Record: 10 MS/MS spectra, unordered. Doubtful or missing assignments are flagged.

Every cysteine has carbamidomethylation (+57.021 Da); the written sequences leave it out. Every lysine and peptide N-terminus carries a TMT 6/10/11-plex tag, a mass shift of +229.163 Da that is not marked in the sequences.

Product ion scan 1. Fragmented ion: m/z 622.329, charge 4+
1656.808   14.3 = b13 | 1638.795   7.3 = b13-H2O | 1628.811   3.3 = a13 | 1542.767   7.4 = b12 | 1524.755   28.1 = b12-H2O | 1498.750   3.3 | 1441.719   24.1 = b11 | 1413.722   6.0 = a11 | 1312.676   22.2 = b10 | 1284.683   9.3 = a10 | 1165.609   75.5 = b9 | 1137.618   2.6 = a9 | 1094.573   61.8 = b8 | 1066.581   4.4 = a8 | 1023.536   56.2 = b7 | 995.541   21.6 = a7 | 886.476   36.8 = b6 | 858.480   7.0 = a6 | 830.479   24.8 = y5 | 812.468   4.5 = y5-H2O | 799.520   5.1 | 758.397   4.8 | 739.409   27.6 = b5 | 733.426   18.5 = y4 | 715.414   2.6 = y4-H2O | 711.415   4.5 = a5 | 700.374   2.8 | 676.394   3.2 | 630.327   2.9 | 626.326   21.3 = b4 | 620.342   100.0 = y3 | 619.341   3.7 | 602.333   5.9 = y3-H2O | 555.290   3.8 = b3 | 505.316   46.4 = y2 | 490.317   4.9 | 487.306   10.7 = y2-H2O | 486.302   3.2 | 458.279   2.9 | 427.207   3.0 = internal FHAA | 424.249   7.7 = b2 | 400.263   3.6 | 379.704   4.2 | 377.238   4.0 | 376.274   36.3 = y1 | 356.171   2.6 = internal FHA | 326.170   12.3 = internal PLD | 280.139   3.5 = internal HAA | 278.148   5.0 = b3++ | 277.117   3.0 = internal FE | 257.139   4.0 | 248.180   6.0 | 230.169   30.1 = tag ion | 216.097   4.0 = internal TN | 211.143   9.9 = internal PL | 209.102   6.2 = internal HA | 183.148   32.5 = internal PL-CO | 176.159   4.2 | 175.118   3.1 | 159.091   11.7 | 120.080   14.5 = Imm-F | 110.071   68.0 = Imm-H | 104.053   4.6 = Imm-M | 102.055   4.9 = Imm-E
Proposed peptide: GHMALFHAAFETNPLDEK (confidence 99%)
Calculated monoisotopic mass: 2485.2830 Da
Matched intensity: 92%
Neutral mass: 2485.287 Da

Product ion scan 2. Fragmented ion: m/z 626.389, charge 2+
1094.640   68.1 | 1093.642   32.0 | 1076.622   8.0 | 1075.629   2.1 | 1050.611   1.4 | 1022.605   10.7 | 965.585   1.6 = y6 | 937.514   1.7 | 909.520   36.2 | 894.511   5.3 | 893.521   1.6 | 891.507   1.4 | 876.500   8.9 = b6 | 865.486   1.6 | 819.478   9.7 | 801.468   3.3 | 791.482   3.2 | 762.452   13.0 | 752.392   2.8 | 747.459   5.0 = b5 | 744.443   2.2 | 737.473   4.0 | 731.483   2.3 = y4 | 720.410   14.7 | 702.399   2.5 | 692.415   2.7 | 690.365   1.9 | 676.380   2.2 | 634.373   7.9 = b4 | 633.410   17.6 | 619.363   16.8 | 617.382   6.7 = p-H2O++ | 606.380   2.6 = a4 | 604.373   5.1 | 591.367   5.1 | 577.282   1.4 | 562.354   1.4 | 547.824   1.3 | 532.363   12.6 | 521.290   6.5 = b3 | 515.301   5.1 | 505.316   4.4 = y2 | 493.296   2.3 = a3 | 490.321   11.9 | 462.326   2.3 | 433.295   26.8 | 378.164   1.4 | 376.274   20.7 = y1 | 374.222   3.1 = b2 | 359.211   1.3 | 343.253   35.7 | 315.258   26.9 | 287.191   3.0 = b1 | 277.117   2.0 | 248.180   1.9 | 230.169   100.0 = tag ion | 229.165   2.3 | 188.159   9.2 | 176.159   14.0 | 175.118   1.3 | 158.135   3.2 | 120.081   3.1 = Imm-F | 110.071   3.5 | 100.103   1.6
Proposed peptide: GSFILEK (confidence 70%)
Neutral mass: 1250.763 Da

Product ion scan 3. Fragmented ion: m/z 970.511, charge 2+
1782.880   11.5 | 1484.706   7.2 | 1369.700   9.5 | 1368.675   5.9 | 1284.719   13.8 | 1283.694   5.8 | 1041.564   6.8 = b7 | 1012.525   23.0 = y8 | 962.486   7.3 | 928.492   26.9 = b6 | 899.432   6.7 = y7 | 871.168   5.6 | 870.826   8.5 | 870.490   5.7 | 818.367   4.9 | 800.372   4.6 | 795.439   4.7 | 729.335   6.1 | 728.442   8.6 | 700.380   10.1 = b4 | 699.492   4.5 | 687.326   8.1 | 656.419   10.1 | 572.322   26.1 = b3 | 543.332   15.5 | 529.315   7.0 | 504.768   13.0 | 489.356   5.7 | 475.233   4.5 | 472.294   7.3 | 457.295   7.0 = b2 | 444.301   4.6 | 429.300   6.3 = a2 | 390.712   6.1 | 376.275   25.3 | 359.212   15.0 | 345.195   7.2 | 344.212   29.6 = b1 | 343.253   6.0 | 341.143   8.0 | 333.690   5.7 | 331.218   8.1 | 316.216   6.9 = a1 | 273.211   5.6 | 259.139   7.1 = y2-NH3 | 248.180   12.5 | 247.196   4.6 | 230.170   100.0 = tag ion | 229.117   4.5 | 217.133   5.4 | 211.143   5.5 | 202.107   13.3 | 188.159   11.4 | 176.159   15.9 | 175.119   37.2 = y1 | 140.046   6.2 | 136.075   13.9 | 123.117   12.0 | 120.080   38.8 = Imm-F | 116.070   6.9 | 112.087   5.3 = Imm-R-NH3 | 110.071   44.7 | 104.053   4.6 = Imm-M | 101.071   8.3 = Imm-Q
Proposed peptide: NIDQLDLPFFTMTR (confidence 90%)
Calculated monoisotopic mass: 1939.0076 Da
Matched intensity: 45%
Neutral mass: 1939.007 Da

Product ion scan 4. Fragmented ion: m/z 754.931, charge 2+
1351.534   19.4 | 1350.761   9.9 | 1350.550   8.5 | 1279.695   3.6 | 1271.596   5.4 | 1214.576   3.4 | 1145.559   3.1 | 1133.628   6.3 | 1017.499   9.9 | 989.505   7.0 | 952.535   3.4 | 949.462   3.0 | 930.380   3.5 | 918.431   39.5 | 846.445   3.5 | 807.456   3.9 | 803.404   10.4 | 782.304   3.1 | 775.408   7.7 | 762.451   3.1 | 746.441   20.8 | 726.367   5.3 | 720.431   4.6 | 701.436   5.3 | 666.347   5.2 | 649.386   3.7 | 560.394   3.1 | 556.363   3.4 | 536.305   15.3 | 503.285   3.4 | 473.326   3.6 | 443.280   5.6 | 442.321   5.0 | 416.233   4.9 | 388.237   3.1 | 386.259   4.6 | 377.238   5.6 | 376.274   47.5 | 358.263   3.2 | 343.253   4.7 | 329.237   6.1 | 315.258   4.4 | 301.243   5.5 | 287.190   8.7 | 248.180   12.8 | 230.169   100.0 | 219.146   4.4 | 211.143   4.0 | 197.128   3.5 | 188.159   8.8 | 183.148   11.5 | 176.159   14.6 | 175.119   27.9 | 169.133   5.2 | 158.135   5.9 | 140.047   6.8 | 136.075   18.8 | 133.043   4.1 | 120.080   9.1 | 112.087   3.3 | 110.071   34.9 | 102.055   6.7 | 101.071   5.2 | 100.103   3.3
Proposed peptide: no confident match
Neutral mass: 1507.847 Da

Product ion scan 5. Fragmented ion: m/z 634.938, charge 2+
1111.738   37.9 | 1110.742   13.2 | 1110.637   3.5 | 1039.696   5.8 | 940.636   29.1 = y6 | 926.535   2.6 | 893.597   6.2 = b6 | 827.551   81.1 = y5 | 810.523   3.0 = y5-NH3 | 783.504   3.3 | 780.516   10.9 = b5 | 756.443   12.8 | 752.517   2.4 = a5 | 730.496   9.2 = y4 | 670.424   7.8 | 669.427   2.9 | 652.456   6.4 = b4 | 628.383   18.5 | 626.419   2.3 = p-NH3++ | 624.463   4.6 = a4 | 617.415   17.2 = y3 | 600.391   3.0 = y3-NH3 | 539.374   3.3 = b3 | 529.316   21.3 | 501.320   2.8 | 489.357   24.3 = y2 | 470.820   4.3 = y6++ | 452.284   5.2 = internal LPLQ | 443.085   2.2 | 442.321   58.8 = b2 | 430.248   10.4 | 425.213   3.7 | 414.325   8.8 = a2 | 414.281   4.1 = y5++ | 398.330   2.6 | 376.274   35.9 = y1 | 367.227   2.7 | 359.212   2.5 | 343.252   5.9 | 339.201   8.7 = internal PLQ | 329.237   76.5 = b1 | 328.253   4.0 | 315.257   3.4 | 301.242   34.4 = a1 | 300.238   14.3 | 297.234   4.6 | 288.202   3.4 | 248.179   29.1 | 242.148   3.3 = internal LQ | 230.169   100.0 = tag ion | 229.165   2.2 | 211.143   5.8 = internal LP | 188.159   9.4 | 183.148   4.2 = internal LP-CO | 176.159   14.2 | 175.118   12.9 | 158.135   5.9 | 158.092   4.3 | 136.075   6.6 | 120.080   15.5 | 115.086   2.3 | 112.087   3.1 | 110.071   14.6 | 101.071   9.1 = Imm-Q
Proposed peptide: VLPLQLK (confidence 90%)
Calculated monoisotopic mass: 1267.8633 Da
Matched intensity: 64%
Neutral mass: 1267.861 Da

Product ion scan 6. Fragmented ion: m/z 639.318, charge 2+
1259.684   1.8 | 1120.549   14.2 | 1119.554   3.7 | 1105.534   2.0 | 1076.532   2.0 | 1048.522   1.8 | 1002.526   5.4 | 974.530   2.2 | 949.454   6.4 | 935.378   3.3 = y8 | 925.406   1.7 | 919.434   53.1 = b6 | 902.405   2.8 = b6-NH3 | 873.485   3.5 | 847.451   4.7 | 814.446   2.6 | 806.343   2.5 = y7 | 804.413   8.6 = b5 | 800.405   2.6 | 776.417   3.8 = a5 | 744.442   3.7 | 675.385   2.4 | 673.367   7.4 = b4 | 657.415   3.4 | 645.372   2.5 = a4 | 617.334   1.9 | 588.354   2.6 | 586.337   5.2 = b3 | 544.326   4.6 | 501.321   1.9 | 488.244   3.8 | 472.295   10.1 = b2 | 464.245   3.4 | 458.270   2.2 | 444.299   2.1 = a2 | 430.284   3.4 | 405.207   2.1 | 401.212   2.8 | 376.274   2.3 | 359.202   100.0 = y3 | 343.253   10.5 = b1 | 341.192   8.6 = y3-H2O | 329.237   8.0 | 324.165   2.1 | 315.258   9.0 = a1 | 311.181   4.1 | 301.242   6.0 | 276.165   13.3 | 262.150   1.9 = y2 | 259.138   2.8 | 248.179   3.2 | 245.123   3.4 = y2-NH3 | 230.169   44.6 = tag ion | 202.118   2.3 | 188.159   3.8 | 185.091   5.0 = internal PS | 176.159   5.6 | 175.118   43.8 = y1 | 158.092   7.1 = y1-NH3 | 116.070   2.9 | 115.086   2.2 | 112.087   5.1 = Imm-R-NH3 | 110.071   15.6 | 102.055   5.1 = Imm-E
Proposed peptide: IENSMDPSR (confidence 95%)
Calculated monoisotopic mass: 1276.6284 Da
Matched intensity: 67%
Neutral mass: 1276.621 Da

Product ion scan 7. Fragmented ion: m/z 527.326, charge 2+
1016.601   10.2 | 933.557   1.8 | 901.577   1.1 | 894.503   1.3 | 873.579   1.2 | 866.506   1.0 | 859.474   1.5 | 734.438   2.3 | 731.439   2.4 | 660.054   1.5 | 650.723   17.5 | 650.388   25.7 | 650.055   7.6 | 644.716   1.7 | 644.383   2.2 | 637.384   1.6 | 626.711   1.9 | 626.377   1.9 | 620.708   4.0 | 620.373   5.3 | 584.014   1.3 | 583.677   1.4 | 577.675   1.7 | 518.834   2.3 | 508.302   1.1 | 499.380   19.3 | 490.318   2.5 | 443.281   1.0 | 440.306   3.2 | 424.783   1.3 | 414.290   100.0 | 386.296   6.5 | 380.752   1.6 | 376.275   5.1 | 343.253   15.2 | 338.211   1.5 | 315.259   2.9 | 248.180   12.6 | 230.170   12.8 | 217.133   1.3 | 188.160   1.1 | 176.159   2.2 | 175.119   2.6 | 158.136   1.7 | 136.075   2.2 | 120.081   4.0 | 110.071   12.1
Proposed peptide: not identified
Neutral mass: 1052.637 Da

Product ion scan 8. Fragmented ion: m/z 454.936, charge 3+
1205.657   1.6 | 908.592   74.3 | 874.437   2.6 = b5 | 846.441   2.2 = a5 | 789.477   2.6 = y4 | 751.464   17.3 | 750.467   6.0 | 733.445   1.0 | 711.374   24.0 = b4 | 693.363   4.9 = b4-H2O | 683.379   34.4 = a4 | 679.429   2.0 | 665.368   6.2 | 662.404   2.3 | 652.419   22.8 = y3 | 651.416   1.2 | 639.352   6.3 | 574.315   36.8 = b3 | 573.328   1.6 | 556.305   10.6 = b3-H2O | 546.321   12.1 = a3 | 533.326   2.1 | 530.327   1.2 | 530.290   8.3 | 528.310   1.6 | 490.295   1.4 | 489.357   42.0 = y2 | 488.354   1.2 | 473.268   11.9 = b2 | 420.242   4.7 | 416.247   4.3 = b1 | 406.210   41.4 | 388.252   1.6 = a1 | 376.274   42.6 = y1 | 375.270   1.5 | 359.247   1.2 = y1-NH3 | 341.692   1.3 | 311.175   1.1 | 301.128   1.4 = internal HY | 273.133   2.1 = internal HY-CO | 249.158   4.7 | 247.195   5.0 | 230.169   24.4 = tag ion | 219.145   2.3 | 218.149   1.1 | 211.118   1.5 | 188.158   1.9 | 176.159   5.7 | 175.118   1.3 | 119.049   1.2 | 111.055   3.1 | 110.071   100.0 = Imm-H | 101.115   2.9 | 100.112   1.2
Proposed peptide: WGTHYIK (confidence 98%)
Calculated monoisotopic mass: 1361.7862 Da
Matched intensity: 64%
Neutral mass: 1361.786 Da

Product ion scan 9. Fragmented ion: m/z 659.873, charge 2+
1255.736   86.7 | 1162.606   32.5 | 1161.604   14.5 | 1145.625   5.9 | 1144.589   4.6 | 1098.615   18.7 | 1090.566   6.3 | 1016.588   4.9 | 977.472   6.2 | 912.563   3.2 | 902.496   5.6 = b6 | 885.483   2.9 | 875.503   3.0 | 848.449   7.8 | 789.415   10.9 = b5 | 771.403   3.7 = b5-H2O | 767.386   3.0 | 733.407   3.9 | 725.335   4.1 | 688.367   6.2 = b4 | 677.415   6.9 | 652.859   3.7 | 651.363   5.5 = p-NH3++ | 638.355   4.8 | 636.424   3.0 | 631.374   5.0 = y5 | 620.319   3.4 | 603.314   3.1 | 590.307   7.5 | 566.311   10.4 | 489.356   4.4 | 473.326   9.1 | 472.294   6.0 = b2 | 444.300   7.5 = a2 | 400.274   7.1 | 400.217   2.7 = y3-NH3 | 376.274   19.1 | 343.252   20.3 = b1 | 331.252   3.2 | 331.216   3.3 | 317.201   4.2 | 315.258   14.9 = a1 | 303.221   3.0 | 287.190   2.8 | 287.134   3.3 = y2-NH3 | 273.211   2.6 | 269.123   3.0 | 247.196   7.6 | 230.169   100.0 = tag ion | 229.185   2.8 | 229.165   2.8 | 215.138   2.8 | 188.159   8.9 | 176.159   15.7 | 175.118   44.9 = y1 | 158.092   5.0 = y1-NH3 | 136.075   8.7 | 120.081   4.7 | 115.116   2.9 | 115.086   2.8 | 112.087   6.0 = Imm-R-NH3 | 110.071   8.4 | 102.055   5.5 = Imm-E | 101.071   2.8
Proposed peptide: LESETILER (confidence 90%)
Calculated monoisotopic mass: 1317.7343 Da
Matched intensity: 40%
Neutral mass: 1317.731 Da

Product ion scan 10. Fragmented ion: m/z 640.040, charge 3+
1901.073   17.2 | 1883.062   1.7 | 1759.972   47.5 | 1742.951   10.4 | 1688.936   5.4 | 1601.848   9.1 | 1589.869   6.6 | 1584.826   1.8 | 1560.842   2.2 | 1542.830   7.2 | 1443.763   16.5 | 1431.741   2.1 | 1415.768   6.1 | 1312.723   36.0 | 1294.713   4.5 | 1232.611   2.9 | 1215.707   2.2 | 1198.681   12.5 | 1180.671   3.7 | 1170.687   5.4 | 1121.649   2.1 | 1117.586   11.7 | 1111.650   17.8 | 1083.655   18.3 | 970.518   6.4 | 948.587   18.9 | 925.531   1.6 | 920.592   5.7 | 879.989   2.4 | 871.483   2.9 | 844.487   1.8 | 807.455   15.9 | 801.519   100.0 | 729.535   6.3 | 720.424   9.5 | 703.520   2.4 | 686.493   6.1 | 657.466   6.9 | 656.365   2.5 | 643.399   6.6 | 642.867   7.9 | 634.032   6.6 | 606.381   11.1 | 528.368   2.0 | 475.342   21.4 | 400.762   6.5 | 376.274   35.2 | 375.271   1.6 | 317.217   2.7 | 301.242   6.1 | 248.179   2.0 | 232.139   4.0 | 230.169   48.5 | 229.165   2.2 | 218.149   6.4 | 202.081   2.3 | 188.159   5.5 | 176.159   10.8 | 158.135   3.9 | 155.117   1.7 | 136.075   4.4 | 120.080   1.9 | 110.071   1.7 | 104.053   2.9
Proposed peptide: no reliable match
Neutral mass: 1917.098 Da

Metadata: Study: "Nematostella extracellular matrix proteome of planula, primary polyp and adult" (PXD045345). The sample was taken from Nematostella vectensis. Protein cleavage by trypsin. Instrument = Q Exactive.